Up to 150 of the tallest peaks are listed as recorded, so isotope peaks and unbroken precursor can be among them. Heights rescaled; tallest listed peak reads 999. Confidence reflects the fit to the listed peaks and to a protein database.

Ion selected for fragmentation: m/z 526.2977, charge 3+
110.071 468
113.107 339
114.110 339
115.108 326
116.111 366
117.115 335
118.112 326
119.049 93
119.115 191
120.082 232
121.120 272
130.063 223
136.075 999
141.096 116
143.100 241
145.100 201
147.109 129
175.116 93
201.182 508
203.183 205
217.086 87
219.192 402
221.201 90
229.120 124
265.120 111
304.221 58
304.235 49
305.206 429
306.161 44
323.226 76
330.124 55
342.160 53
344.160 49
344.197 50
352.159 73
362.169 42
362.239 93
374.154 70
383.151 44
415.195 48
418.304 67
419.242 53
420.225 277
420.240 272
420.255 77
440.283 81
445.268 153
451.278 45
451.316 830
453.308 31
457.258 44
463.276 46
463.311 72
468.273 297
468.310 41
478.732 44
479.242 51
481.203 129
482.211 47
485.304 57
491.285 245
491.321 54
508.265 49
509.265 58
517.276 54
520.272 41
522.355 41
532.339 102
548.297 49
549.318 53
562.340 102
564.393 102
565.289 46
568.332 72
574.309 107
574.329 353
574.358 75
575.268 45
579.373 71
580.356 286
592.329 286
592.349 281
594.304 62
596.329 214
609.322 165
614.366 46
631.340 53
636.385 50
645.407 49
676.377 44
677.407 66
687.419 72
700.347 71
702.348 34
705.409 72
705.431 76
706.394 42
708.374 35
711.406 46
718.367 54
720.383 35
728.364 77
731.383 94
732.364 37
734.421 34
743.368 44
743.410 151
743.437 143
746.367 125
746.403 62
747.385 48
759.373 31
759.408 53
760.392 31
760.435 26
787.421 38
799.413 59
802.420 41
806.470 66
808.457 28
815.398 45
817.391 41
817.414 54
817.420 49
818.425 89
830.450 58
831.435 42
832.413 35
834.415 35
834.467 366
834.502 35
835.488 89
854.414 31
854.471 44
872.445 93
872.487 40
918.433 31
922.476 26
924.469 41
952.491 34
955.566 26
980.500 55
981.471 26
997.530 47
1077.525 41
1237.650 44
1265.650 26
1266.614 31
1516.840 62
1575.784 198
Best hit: (itraq8)-WTIEYEK(itraq8) (50%) or (itraq8)-WTLEYEK(itraq8) (50%)
Measured neutral mass: 1575.871 Da
What each peak is under the best match:
m/z 136.075: imm Y
m/z 451.316: y1
m/z 116.111: reporter
m/z 834.467: b4
m/z 574.329: b2-H2O
m/z 114.110: reporter
m/z 113.107: reporter
m/z 117.115: reporter
m/z 115.108: reporter
m/z 118.112: reporter
m/z 580.356: y2
m/z 592.349: b2
m/z 121.120: reporter
m/z 491.285: b1
m/z 119.115: reporter
m/z 743.437: y3
m/z 562.340: y2-H2O
m/z 705.431: b3
m/z 687.419: b3-H2O
m/z 806.470: a4
m/z 997.530: b5
m/z 854.471: y4-H2O

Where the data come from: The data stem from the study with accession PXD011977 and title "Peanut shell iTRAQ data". The sample originates from Arachis hypogaea. Conditions of this sample: run type: fraction series; material: shell; extract: high-pH reversed-phase peptide fraction; itraq channels: mixed treatment conditions. Protease: trypsin. The peptides were measured on TripleTOF 5600.